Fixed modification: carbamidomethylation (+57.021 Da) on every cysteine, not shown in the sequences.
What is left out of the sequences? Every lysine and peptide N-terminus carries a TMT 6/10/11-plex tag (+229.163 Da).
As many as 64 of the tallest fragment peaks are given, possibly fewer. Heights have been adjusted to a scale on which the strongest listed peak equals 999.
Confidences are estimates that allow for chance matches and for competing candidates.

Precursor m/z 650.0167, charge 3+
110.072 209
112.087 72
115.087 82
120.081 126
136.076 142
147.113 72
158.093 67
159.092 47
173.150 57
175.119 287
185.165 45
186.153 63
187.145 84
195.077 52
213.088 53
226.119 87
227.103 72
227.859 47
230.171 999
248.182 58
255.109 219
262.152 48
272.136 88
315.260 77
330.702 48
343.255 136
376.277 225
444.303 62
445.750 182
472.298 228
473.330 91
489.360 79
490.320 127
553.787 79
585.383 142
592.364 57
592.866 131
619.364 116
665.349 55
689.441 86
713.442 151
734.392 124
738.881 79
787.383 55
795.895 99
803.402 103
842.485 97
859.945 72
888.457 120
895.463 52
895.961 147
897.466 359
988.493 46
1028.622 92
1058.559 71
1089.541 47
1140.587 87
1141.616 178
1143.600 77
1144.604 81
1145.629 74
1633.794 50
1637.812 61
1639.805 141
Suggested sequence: LELQETDRDENK (prob. 99%)
Modified residues: only the fixed ones; Measured neutral mass: 1947.028 Da
Interpreted peaks:
mz,ion
230.171,tag ion
472.298,b2
376.277,y1
445.750,y5^2
713.442,b4
585.383,b3
343.255,b1
490.320,y2
734.392,y4
619.364,y3
803.402,y11^2
842.485,b5
738.881,y10^2
553.787,y7^2
315.260,a1
112.087,imm(R-NH3)
1058.559,b7
444.303,a2
665.349,b9^2
1089.541,y7-NH3
988.493,y6-NH3

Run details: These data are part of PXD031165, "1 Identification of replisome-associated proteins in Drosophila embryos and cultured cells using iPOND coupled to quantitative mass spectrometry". The sample under study is from Drosophila melanogaster. Experimental condition: extract: iPOND streptavidin pull-down of EdU-labelled nascent chromatin; multiplexed conditions: EdU pulse and thymidine chase replicates. Proteolysis was carried out with trypsin. The technique used to fragment the peptides was HCD.